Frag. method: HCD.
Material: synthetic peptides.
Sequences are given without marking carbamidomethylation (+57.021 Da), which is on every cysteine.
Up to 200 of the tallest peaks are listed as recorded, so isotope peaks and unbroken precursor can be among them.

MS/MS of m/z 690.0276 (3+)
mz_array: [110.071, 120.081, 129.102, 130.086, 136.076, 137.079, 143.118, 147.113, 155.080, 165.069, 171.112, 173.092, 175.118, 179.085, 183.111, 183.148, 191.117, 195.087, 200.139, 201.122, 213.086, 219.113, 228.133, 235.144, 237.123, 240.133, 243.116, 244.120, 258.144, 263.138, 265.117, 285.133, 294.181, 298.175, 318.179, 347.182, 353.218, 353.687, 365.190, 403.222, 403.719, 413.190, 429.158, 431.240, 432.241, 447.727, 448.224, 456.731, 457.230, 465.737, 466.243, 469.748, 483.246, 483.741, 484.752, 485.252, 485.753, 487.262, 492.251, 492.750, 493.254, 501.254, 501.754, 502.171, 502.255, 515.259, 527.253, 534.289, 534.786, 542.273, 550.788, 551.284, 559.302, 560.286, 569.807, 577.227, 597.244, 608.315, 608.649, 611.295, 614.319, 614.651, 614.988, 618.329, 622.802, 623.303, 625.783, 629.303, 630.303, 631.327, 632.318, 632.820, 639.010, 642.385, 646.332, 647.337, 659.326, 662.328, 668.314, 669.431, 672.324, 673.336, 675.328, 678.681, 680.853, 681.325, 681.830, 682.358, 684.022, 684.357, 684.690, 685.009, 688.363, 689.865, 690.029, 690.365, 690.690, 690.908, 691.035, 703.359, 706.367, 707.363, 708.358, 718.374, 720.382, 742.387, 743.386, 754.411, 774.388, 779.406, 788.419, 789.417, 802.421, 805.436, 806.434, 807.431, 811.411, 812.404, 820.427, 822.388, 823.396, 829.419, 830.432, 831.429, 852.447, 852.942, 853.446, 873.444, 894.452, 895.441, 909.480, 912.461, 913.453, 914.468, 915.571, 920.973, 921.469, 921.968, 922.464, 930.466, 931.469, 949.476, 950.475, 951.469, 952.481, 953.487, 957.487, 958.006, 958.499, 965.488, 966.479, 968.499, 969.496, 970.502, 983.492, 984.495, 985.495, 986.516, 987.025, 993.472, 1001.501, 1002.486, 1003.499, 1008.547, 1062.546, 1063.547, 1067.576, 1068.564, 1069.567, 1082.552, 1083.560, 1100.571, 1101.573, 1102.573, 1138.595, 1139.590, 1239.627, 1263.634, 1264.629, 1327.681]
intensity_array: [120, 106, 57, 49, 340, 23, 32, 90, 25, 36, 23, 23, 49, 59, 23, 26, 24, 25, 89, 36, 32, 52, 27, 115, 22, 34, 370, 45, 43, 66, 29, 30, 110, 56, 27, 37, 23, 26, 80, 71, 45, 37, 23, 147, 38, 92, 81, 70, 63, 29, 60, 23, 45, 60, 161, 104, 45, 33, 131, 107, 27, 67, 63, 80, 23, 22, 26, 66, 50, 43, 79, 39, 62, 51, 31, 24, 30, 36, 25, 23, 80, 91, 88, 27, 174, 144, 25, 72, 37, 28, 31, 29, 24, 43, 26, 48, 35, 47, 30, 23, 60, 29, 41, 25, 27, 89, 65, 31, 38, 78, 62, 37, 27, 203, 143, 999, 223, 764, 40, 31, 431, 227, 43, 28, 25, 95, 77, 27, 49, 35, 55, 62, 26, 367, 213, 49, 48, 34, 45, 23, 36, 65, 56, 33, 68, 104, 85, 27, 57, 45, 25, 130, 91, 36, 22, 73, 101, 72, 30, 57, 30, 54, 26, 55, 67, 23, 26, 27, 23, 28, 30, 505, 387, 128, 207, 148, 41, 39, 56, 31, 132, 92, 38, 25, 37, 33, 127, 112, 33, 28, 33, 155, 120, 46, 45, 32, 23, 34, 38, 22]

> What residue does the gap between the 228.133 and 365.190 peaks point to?
The match is histidine (H): gap 137.057, residue mass 137.059.

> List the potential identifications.
  NLHTYLSTAVYVFQHFK 0.99

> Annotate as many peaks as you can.
147.113 [y1] | 294.181 [y2] | 431.240 [y3] | 559.302 [y4] | 706.367 [y5] | 353.687 [y5(2+)] | 805.436 [y6] | 403.222 [y6(2+)] | 968.499 [y7] | 484.752 [y7(2+)] | 1067.576 [y8] | 534.289 [y8(2+)] | 1138.595 [y9] | 569.807 [y9(2+)] | 720.382 [y12(2+)] | 852.447 [y14(2+)] | 920.973 [y15(2+)] | 614.319 [y15(3+)] | 228.133 [b2] | 365.190 [b3] | 466.243 [b4] | 629.303 [b5] | 742.387 [b6] | 829.419 [b7] | 930.466 [b8] | 465.737 [b8(2+)] | 1001.501 [b9] | 501.254 [b9(2+)] | 1100.571 [b10] | 550.788 [b10(2+)] | 1263.634 [b11] | 632.318 [b11(2+)] | 129.102 [y1-H2O] | 130.086 [y1-NH3] | 542.273 [y4-NH3] | 951.469 [y7-NH3] | 347.182 [b3-H2O] | 611.295 [b5-H2O] | 811.411 [b7-H2O] | 912.461 [b8-H2O] | 456.731 [b8-H2O(2+)] | 983.492 [b9-H2O] | 492.251 [b9-H2O(2+)] | 1082.552 [b10-H2O] | 673.336 [b12-NH3(2+)] | 952.481 [b16-H2O(2+)] | 200.139 [a2] | 684.022 [precursor-H2O(3+)] | 684.357 [precursor-NH3(3+)] | 690.029 [precursor(3+)] | 143.118 [int. AV-CO] | 155.080 [int. TA-H2O] | 171.112 [int. AV] | 173.092 [int. TA] | 183.111 [int. LS-H2O] | 201.122 [int. LS] | 235.144 [int. VY-CO] | 237.123 [int. TY-CO] | 263.138 [int. VY] | 265.117 [int. TY] | 285.133 [int. HF] | 413.190 [int. FQH] | 515.259 [int. LHTY] | 110.071 [H immonium] | 120.081 [F immonium] | 136.076 [Y immonium] | 137.079 [Y immonium 13C] | 432.241 [y3 13C] | 457.230 [b8-H2O(2+) 13C] | 485.252 [y7(2+) 13C] | 485.753 [y7(2+) 13C2] | 492.750 [b9-H2O(2+) 13C] | 493.254 [b9-H2O(2+) 13C2] | 501.754 [b9(2+) 13C] | 502.255 [b9(2+) 13C2] | 534.786 [y8(2+) 13C] | 614.651 [y15(3+) 13C] | 614.988 [y15(3+) 13C2] | 630.303 [b5 13C] | 632.820 [b11(2+) 13C] | 684.690 [precursor-NH3(3+) 13C] | 743.386 [b6 13C] | 806.434 [y6 13C] | 807.431 [y6 13C2] | 852.942 [y14(2+) 13C] | 853.446 [y14(2+) 13C2] | 921.469 [y15(2+) 13C] | 921.968 [y15(2+) 13C2] | 922.464 [y15(2+) 13C3] | 931.469 [b8 13C] | 969.496 [y7 13C] | 970.502 [y7 13C2] | 984.495 [b9-H2O 13C] | 985.495 [b9-H2O 13C2] | 1083.560 [b10-H2O 13C] | 1101.573 [b10 13C] | 1102.573 [b10 13C2] | 1139.590 [y9 13C] | 1264.629 [b11 13C]